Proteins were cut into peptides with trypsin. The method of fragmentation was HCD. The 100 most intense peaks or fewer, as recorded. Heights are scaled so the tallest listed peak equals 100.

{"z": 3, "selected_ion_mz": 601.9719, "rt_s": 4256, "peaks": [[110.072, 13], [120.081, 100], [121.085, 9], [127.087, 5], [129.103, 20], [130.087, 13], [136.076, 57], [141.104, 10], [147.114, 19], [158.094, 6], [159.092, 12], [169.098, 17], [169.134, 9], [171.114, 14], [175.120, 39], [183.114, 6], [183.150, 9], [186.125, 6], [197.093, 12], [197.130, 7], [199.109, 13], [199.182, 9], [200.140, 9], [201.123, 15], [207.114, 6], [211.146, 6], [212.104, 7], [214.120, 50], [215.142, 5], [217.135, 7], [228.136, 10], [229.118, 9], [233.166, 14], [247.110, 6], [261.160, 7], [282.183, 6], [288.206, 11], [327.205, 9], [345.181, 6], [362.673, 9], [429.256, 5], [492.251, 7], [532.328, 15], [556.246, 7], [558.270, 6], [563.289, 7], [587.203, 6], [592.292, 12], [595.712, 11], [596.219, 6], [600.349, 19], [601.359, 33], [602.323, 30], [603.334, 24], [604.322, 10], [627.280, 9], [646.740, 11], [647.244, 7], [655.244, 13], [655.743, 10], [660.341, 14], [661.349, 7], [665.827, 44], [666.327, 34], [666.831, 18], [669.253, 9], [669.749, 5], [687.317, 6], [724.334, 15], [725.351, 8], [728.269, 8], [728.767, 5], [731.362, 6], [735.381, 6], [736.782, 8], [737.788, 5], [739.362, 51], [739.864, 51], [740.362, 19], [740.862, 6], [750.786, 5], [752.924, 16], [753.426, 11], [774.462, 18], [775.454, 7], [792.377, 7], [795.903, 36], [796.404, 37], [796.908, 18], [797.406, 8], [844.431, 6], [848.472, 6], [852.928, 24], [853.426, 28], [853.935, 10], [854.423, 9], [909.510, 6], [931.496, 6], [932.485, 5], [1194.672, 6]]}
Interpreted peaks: 175.120: y(1), 288.206: y(2), 532.328: y(4), 931.496: y(8), 592.292: y(10)^2, 665.827: y(11)^2, 739.362: y(12)^2, 795.903: y(13)^2, 852.928: y(14)^2, 214.120: b(2), 327.205: b(3), 158.094: y(1)-NH3, 197.093: b(2)-NH3, 604.322: b(5)-NH3, 186.125: a(2), 120.081: imm. F, 121.085: imm. F isotope, 666.327: y(11)^2 isotope, 666.831: y(11)^2 2nd isotope, 739.864: y(12)^2 isotope, 740.362: y(12)^2 2nd isotope, 740.862: y(12)^2 3rd isotope, 796.404: y(13)^2 isotope, 796.908: y(13)^2 2nd isotope, 797.406: y(13)^2 3rd isotope, 853.426: y(14)^2 isotope, 853.935: y(14)^2 2nd isotope
Best match: VNLFFTESPTNPFLR and a sodium ion in place of a proton (+21.982 Da), position not fixed by the fragments
Confidence: 90%